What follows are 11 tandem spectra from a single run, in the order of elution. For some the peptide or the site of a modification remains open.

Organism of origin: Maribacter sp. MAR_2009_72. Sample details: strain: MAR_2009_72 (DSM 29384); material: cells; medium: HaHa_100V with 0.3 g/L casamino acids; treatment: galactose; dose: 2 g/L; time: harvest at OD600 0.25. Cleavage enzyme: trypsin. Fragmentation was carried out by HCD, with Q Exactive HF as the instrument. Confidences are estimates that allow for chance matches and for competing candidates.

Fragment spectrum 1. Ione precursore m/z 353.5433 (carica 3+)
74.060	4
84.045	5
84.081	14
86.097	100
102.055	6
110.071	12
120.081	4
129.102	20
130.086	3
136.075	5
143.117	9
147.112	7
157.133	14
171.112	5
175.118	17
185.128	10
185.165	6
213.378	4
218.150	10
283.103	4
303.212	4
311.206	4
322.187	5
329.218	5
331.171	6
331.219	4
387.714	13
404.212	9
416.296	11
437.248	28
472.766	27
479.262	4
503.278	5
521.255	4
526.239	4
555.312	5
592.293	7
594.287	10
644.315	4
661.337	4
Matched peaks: y1 at 175.118, y2 at 331.219, y6 at 661.337, y6++ at 331.171, y7++ at 387.714, y8++ at 437.248, y9++ at 472.766, b2 at 185.128, y6-NH3 at 644.315, a2 at 157.133, int AV-CO at 143.117, int AV at 171.112, imm. E-H2O at 84.045, imm. L/I at 86.097, imm. E at 102.055
Suggested sequence: IAVLSGGERR with an M+1 precursor
Chance of being right: 99%
Alternatives: none found
Monoisotopic mass: 1056.6040 Da; Protein: Energy-dependent translational throttle protein EttA (ettA, A0ABU7IVW3); Location: 169-178

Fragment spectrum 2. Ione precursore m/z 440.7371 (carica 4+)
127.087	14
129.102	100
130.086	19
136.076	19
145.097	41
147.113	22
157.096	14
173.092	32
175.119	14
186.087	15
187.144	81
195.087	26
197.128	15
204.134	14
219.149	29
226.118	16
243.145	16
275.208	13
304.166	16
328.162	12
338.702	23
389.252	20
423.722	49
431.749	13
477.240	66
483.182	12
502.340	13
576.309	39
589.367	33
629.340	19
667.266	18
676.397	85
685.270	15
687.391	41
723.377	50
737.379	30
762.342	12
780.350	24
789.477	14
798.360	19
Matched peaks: y1 at 147.113, y2 at 275.208, y3 at 389.252, y4 at 502.340, y5 at 589.367, y5+++ at 197.128, y6 at 676.397, y6++ at 338.702, y7 at 789.477, y11++ at 629.340, y13++ at 737.379, b2 at 173.092, y1-H2O at 129.102, y1-NH3 at 130.086, a2 at 145.097, int SEHE at 483.182
Suggested sequence: ATISEHETTISSLNKK with an M+1 precursor
Chance of being right: 99%
Alternatives: none found
Monoisotopic mass: 1757.9159 Da

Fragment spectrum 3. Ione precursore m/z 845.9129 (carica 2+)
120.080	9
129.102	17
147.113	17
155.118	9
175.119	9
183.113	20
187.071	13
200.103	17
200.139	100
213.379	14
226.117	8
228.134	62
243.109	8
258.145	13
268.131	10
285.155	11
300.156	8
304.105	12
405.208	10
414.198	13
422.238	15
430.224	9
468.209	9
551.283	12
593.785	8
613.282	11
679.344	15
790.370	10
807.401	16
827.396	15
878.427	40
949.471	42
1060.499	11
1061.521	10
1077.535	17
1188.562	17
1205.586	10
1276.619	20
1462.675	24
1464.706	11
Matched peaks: y1 at 147.113, y3 at 422.238, y4 at 551.283, y5 at 679.344, y6 at 807.401, y7 at 878.427, y8 at 949.471, y9 at 1077.535, y10 at 1205.586, y11 at 1276.619, y13 at 1462.675, b2 at 228.134, b3 at 285.155, b4 at 414.198, y1-H2O at 129.102, y2-NH3 at 258.145, y3-NH3 at 405.208, y6-NH3 at 790.370, y9-NH3 at 1060.499, y10-NH3 at 1188.562, b3-NH3 at 268.131, b5-NH3 at 468.209, a2 at 200.139, int GE at 187.071, int AQ at 200.103, int IGE at 300.156, imm. F at 120.080
Suggested sequence: NIGEAQQAAQQEFQK with an M+1 precursor
Chance of being right: 99%
Alternatives: none found
Monoisotopic mass: 1688.8118 Da; Protein: Outer membrane protein (SAMN05192545_2729, A0ABY0URP3); Location: 99-113

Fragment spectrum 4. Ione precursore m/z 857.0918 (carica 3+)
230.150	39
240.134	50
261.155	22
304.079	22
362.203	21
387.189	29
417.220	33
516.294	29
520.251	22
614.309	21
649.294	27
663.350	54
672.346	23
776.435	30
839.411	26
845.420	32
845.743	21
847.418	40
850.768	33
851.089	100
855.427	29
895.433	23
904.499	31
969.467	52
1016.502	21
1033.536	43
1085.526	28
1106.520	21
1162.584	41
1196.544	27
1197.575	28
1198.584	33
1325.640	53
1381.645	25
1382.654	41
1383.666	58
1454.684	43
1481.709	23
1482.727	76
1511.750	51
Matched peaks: y2 at 261.155, y3 at 362.203, y8 at 855.427, y9 at 969.467, y10 at 1106.520, y13 at 1381.645, y17++ at 895.433, y19++ at 1016.502, b5-NH3 at 520.251, b6-NH3 at 649.294, b12-NH3++ at 614.309, p-NH3+++ at 851.089, y13 M+1 at 1382.654, y13 M+2 at 1383.666
Suggested sequence: QLSAHEIGHTLGFAHNYAASTTNK with an M+1 precursor
Chance of being right: 90%
Alternatives: none found
Monoisotopic mass: 2567.2517 Da

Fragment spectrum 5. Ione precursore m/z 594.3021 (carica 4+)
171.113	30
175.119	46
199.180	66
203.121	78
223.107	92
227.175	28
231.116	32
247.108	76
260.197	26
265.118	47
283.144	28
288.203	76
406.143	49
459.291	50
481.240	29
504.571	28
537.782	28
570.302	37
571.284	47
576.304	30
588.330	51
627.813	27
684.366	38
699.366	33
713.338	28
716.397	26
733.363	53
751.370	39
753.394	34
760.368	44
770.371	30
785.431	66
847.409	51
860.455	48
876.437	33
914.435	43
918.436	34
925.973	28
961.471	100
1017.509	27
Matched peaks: y2 at 260.197, y4 at 459.291, y5 at 588.330, y6 at 716.397, y13++ at 753.394, y15++ at 860.455, y16++ at 925.973, y6-NH3 at 699.366, b3-H2O at 406.143, b12-H2O++ at 713.338, a2 at 265.118
Suggested sequence: EYMVMTLHRPANVDQEAQIK with an M+1 precursor
Chance of being right: 90%
Alternatives: none found
Monoisotopic mass: 2372.1617 Da

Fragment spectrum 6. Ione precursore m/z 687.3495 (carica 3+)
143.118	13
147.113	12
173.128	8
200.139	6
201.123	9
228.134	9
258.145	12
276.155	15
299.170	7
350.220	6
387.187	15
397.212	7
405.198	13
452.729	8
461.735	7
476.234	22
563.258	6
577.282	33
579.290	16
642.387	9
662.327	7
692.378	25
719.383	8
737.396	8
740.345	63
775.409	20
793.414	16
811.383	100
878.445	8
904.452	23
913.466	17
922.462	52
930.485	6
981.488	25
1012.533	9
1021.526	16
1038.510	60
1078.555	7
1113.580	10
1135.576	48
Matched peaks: y1 at 147.113, y2 at 276.155, y3 at 405.198, y4 at 476.234, y5 at 577.282, y6 at 740.345, y7 at 811.383, y9 at 981.488, y10 at 1038.510, b3 at 350.220, b5 at 579.290, b6 at 692.378, b7 at 793.414, b7++ at 397.212, b8 at 922.462, b8++ at 461.735, b9 at 1021.526, b10 at 1078.555, b11 at 1135.576, y2-H2O at 258.145, y3-H2O at 387.187, b7-H2O at 775.409, b8-H2O at 904.452, b8-H2O++ at 452.729, int NL-CO at 200.139, int NL at 228.134, int GGIA at 299.170
Suggested sequence: LVHDNLTEVGGIAYTAEEK with an M+1 precursor
Chance of being right: 99%
Alternatives: none found
Monoisotopic mass: 2058.0269 Da

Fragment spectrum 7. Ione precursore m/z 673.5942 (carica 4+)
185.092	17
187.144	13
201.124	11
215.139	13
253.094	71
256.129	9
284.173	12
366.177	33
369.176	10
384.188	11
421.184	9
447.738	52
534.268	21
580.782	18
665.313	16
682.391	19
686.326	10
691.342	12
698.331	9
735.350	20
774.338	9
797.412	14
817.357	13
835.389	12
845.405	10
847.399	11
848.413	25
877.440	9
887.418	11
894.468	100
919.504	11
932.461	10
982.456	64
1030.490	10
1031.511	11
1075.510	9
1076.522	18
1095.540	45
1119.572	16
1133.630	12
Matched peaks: none
Suggested sequence: unidentified

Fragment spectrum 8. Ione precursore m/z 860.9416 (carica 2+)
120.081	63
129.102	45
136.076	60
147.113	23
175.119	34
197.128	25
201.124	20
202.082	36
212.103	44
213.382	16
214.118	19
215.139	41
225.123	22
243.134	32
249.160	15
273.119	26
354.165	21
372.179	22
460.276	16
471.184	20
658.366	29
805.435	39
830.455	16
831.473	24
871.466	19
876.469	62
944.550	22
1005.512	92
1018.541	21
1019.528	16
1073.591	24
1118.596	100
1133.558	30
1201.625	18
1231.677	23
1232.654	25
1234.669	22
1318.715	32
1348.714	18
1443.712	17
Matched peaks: y1 at 175.119, y6 at 658.366, y7 at 805.435, y8 at 876.469, y9 at 1005.512, y10 at 1118.596, y11 at 1231.677, y12 at 1318.715, b2 at 202.082, b3 at 273.119, b5-H2O at 471.184, int SI at 201.124, int LE-CO at 215.139, int LE-H2O at 225.123, int LE at 243.134, imm. F at 120.081
Suggested sequence: NSAESILEAFNGLQAR with an M+1 precursor
Chance of being right: 99%
Alternatives: none found
Monoisotopic mass: 1718.8588 Da

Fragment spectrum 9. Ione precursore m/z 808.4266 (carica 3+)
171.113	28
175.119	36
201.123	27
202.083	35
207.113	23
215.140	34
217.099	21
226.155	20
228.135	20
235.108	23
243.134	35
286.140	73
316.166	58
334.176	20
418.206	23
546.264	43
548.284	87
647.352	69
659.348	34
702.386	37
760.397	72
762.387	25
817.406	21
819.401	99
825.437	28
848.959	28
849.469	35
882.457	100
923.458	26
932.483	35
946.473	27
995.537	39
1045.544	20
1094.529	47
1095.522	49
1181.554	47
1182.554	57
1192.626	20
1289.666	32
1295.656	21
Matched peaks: y7 at 825.437, y8 at 882.457, y9 at 995.537, y15++ at 848.959, b2 at 235.108, b3 at 334.176, b10 at 1192.626, b2-H2O at 217.099, b3-H2O at 316.166, b8-H2O at 932.483, a2 at 207.113, int PKLEYA at 702.386
Suggested sequence: FSVLYDPKLEYAIGTTESFIK with an M+2 precursor
Chance of being right: 90%
Alternatives: none found
Monoisotopic mass: 2420.2515 Da

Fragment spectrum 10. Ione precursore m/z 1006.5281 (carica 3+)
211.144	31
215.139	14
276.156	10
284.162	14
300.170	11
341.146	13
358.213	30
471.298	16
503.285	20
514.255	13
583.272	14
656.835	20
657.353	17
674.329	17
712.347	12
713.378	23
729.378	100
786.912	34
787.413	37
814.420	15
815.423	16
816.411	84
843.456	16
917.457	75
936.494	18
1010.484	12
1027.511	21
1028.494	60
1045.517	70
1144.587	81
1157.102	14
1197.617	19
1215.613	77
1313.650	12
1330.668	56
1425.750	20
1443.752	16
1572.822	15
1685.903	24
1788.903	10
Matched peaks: none
Suggested sequence: not identified

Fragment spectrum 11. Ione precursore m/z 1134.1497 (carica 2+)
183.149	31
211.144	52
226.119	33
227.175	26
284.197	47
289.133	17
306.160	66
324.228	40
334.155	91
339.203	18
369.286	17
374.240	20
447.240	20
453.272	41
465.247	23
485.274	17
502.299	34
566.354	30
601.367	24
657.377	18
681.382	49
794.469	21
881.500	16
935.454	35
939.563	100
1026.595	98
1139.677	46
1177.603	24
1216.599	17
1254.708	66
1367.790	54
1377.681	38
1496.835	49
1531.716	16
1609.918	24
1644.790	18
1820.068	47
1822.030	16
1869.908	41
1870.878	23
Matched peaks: y3 at 374.240, y4 at 502.299, y5 at 601.367, y8 at 939.563, y9 at 1026.595, y10 at 1139.677, y11 at 1254.708, y12 at 1367.790, y13 at 1496.835, y14 at 1609.918, y16 at 1820.068, b2 at 334.155, b3 at 447.240, b5 at 657.377, y4-NH3 at 485.274, b7-H2O at 881.500, a2 at 306.160, int LP-CO at 183.149, int LP at 211.144, int PQ at 226.119, int LL at 227.175, int LPL at 324.228, int PQL at 339.203, int PLLE at 453.272, int PLLEL at 566.354, int PLLELD at 681.382
Suggested sequence: WFLPLLELDISPQLVQNIK with an M+1 precursor
Chance of being right: 99%
Alternatives: none found
Monoisotopic mass: 2265.2773 Da